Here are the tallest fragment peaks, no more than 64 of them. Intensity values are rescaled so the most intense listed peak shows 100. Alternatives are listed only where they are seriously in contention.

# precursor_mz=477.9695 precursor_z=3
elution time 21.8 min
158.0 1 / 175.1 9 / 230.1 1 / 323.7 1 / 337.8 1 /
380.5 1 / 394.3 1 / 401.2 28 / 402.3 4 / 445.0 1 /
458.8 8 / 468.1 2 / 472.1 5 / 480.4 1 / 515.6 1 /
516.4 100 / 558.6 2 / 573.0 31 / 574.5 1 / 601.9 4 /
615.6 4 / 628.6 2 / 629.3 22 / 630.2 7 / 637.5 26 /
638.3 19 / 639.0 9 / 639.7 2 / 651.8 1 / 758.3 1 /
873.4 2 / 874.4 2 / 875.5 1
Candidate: [TMT6plex]-SK[TMT6plex]LEDLLR, 99%
Chemical formula: C58[13C]8H116N14[15N]2O18; Mass error: +0.3 ppm; Cleavages seen: 4 of 7; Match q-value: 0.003; Neutral mass: 1430.887 Da; Cleavage: one end was not made by the enzyme; Stretches of unproven order: S1-E4
Labelled peaks: y1 at 175.1, y3 at 401.2, y3 13C at 402.3, b4^2+ at 458.8, p-18^3+ at 472.1, b5^2+ or y4 at 516.4, b6^2+ at 573.0, b7^2+ at 629.3

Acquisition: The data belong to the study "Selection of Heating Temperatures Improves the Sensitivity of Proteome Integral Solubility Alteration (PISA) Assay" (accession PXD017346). Origin (species): Homo sapiens. Protein cleavage by trypsin. Fragmentation by CID; spectra measured on Orbitrap Fusion. Fragment tolerance: 0.5 m/z.